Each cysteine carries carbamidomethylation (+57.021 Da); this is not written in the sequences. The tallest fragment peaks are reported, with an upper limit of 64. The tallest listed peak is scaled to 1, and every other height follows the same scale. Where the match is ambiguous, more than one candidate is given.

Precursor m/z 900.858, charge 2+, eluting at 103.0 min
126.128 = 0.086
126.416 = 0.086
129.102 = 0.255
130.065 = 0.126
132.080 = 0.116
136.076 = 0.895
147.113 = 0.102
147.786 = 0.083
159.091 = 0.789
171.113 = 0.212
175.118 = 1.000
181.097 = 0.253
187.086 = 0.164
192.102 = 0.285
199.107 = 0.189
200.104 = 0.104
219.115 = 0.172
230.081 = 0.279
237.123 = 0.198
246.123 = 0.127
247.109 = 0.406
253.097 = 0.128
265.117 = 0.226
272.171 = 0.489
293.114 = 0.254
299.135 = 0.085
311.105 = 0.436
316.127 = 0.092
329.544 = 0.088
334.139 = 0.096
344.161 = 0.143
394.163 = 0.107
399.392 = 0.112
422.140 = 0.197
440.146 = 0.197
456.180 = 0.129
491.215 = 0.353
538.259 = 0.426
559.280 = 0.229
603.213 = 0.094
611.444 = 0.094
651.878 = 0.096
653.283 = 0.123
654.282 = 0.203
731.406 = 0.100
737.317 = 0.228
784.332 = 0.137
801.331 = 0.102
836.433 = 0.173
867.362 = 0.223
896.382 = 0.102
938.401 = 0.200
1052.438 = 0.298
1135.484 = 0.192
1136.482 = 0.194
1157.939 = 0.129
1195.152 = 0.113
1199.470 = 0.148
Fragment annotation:
- y1 +R, 175.12
- y4 +SFE, 538.26
- y5 +D, 653.28
- y6 +M, 784.33
- b2 +YT, 265.12
- y7-CH4SO, 867.36
- y8-CH4SO, 938.40
- y9-CH4SO, 1052.44
- y10-CH4SO, 1199.47
- b2-H2O, 247.11
- b3-H2O, 334.14
- a2, 237.12
- Imm-Y, 136.08
- Imm-W, 159.09
Peptide: YTSWM[Oxidation]NAM[Oxidation]MDSFER
Confidence in the match: strong
Modifications: oxidation on M5 and oxidation on M8 | Matched intensity: 41% | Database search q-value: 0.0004 | Observed mass: 1799.701 Da | Order taken from the database: Y1-T2, S3-M8, S11-E13

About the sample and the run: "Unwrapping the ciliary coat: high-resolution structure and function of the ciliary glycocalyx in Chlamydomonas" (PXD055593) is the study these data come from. Sample: Chlamydomonas reinhardtii. Conditions of this sample: strain: M32; genotype: wild type; material: isolated cilia. Proteins were subjected to digestion with trypsin. How were the spectra acquired? On Q Exactive HF, using HCD.